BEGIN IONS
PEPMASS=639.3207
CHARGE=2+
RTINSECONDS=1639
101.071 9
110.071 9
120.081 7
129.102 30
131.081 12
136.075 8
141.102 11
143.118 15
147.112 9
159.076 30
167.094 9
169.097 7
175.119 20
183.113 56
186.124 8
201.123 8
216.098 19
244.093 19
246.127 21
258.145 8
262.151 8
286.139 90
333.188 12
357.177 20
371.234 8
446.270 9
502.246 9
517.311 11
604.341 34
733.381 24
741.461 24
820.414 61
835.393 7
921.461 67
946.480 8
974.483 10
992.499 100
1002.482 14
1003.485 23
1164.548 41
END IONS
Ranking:
1) ID(cam)ATSESALASR: more likely than not
2) (cam)-IDATSESALASR: less likely
The peaks do not settle the modification site.
Precursor neutral mass: 1276.627 Da
Peaks accounted for under the best match:
  992.499 y10
  286.139 b2
  921.461 y9
  820.414 y8
  1164.548 y11
  604.341 y6
  159.076 int. SA
  733.381 y7
  357.177 b3
  175.119 y1
  216.098 int. D(cam)A-CO
  244.093 int. D(cam)A
  333.188 y3
  131.081 int. SA-CO
  517.311 y5
  974.483 y10-H2O
  446.270 y4
  262.151 y2
  258.145 a2

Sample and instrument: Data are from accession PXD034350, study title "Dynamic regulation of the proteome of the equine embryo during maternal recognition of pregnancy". Source organism: Equus caballus. Sample conditions: material: embryo (conceptus). Enzyme used for proteolysis: trypsin. Fragmentation by HCD; spectra measured on Q Exactive HF.